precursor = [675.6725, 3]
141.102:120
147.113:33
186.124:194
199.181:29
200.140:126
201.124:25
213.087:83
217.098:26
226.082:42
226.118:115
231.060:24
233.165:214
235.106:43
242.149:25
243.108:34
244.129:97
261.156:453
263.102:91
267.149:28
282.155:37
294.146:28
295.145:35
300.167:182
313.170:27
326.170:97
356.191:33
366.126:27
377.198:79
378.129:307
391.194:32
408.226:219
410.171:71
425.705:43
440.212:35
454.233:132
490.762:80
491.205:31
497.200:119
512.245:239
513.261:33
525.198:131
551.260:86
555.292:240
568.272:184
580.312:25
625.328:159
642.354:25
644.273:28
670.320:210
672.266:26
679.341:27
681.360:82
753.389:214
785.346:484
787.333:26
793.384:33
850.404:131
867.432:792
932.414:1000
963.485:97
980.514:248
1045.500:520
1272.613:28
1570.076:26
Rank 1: (+57.02)-KNPDLQNLLFDDFFNK
Confidence: 80%
Also possible: K(+57.02)NPDLQNLLFDDFFNK 10%
Same sequence; the site is what is uncertain.
Measured neutral mass: 2023.996 Da
Peak assignments for the leading candidate:
y1 147.113
b1 186.124
internal PD 213.087
internal DD 231.060
internal FD-CO 235.106
internal LQ 242.149
internal QN 243.108
y2-NH3 244.129
y2 261.156
internal FD 263.102
internal FF-CO 267.149
b2-H2O 282.155
internal FF 295.145
b2 300.167
b5++ 313.170
internal PDL 326.170
internal LQN 356.191
b6++ 377.198
internal FDD 378.129
y3-NH3 391.194
y3 408.226
internal DFF 410.171
b7-NH3++ 425.705
internal NPDL 440.212
internal PDLQ 454.233
b8++ 490.762
b4 512.245
internal FDDF 525.198
y4 555.292
internal PDLQN 568.272
b5 625.328
y5 670.320
internal PDLQNL 681.360
b6 753.389
y6 785.346
b7-NH3 850.404
b7 867.432
y7 932.414
b8-NH3 963.485
b8 980.514
y8 1045.500

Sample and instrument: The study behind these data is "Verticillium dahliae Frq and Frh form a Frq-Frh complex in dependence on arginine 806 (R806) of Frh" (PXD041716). The origin of the sample is Verticillium dahliae JR2. Recorded for this sample: strain: JR2; material: mycelium; medium: simulated xylem medium; time: 2 days; extract: GFP pull-down eluate. Proteins were proteolysed with trypsin. Spectra were acquired on Q Exactive HF. Processing: isotope clusters collapsed and converted to charge 1; other peaks left as measured.